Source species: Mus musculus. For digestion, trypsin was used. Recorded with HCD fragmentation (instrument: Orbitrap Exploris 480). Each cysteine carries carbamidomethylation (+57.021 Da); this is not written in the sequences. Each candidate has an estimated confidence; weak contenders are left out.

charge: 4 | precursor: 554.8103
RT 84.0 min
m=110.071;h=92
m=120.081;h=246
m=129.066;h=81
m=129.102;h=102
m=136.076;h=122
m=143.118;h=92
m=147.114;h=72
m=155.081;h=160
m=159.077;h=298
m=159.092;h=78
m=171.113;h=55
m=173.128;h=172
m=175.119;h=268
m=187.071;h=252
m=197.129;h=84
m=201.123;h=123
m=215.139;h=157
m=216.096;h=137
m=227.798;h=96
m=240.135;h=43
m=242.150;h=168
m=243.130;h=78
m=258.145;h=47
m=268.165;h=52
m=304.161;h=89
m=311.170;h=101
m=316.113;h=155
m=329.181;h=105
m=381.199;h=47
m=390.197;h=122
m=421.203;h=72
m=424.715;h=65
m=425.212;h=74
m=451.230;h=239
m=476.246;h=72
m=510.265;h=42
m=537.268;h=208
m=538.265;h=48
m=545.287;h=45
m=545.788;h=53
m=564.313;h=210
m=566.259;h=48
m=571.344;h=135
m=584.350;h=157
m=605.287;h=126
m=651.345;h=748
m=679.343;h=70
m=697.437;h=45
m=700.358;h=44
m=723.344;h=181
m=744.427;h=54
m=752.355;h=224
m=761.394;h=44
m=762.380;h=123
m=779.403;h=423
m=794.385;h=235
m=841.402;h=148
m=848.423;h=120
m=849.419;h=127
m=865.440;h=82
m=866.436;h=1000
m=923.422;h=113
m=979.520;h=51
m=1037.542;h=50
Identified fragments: 110.071: H immonium, 175.119: y1, 215.139: a2, 243.130: b2, 538.265: b10^2+, 566.259: b5, 571.344: y10^2+, 584.350: y5, 679.343: b6, 697.437: y6
Peptide: LEGHELPADLPPHLIPPSKR
Certainty: 90%
Competing matches: none found
Chemical formula: C101H162N28O28; Calculated mass: 2215.2113 Da; Bonds covered: 7 of 19; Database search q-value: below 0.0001
Probable co-eluting peptide: AGLSQSLFER (2+, m/z 554.29): 129.066: b2, 242.150: b3, 304.161: y2, 329.181: b4, 451.230: y3, 564.313: y4, 651.345: y5, 779.403: y6, 866.436: y7, 979.520: y8